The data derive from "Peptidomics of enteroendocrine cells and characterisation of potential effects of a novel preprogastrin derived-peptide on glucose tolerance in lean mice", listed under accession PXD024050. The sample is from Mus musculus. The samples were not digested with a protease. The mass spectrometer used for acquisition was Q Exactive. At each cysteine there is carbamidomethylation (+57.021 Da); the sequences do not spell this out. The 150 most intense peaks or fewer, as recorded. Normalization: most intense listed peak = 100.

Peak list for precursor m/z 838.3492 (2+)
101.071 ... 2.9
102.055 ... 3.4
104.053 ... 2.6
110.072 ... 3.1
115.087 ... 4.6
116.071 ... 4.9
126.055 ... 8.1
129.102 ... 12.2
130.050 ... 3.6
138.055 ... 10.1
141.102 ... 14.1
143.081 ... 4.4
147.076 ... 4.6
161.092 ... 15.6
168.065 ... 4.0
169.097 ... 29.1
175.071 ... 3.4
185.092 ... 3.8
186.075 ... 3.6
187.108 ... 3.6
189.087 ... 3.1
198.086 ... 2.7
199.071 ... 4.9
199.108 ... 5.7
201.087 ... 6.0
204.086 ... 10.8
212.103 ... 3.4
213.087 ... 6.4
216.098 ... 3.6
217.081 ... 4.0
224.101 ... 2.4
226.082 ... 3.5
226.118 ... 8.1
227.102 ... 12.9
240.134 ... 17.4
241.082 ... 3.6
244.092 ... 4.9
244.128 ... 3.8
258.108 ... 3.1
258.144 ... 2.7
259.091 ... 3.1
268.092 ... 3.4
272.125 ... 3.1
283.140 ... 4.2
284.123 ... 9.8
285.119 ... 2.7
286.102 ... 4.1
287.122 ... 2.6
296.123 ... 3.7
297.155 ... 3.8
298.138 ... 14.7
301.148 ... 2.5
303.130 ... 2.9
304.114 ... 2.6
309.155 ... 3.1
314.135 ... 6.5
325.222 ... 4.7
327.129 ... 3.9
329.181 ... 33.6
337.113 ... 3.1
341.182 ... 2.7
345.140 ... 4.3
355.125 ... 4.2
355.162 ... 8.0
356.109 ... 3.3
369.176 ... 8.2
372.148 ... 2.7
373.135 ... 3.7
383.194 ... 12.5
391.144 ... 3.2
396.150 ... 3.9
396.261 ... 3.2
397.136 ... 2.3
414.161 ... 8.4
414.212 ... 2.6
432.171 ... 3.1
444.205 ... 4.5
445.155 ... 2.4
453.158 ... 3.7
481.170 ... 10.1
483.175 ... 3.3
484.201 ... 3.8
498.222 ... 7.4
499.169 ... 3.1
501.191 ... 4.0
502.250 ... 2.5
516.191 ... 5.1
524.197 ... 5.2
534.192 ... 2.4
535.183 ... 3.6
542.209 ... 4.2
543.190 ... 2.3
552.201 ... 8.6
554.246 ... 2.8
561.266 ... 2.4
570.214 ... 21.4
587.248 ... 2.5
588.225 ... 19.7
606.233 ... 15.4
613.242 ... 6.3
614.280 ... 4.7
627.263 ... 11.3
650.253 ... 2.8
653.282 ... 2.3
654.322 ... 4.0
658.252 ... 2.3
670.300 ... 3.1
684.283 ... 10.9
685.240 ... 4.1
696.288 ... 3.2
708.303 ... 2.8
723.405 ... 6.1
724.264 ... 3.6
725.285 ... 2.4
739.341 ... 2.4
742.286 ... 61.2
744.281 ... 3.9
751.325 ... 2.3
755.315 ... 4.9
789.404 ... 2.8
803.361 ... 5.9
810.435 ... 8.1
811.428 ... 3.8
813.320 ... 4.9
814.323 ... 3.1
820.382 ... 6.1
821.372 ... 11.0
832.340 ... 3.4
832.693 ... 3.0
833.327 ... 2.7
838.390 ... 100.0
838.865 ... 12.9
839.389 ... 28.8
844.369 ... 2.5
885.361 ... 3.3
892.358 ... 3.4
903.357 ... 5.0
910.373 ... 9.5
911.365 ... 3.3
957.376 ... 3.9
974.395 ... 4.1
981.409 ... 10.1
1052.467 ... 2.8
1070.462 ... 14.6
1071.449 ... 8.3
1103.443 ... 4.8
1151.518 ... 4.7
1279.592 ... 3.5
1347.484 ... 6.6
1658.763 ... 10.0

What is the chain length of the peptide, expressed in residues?
Peptide length = 18 residues.

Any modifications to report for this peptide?
The answer is no.

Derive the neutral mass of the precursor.
1674.684 Da, where the mass equals 2 times (m/z − 1.00728).

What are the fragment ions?
161.092 -> y2, 329.181 -> y4, 444.205 -> y5, 844.369 -> y9, 1070.462 -> y11, 175.071 -> b2, 391.144 -> b4, 606.233 -> b7, 832.340 -> b9, 903.357 -> b10, 974.395 -> b11, 1103.443 -> b12, 143.081 -> y2-H2O, 684.283 -> y7-H2O, 755.315 -> y8-H2O, 1052.467 -> y11-H2O, 244.092 -> b3-H2O, 373.135 -> b4-H2O, 588.225 -> b7-H2O, 885.361 -> b10-H2O, 147.076 -> a2, 198.086 -> internal SGA-H2O, 216.098 -> internal SGA, 226.118 -> internal GAP, 240.134 -> internal PAA, 272.125 -> internal EAA, 284.123 -> internal DPA, 286.102 -> internal SSE-H2O, 298.138 -> internal APE, 304.114 -> internal SSE, 345.140 -> internal ESGA, 355.162 -> internal GAPE, 369.176 -> internal APEA, 445.155 -> internal AEED, 627.263 -> internal PEAAEE, 102.055 -> E immonium

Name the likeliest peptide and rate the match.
{"SSSESGAPEAAEEDPAAA": 0.99}

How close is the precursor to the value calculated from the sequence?
From the calculated m/z, 838.3501, an error of -1.1 ppm follows.

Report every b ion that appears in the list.
b2, b4, b7, b9, b10, b11 and b12.